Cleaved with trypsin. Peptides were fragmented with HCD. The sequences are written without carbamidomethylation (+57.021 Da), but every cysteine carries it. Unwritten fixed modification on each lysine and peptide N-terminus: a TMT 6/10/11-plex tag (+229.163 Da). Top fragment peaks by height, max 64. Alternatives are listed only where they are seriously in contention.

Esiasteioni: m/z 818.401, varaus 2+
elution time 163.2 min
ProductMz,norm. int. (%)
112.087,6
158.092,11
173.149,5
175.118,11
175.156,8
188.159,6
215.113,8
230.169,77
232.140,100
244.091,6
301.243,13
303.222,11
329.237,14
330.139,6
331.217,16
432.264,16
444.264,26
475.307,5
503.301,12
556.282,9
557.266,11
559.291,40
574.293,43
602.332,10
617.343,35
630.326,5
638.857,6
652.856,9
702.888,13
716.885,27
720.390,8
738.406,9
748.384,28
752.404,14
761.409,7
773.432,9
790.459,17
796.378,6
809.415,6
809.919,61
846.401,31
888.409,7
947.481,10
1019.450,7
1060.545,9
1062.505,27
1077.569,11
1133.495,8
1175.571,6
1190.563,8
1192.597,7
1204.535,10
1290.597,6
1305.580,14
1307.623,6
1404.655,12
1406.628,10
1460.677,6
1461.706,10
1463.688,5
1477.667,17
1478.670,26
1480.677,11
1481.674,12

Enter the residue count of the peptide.
Residues: 13.

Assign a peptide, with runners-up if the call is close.
TTANMAQDQVDGR - very high, 99%

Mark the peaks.
112.087  Imm-R-NH3
158.092  y1-NH3
175.118  y1
215.113  y2-NH3
230.169  tag ion
232.140  y2
244.091  QD internal
303.222  a1
330.139  y3-NH3
331.217  b1
432.264  b2
475.307  a3
503.301  b3
556.282  y5-H2O
557.266  y5-NH3
574.293  y5
617.343  b4
720.390  a5
748.384  b5
888.409  y8
947.481  b7
1019.450  y9
1062.505  b8
1133.495  y10
1190.563  b9
1204.535  y11
1305.580  y12
1404.655  b11

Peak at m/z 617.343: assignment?
m/z 617.343 is identified as b4, representing the first 4 residues (TTAN), charge 1+.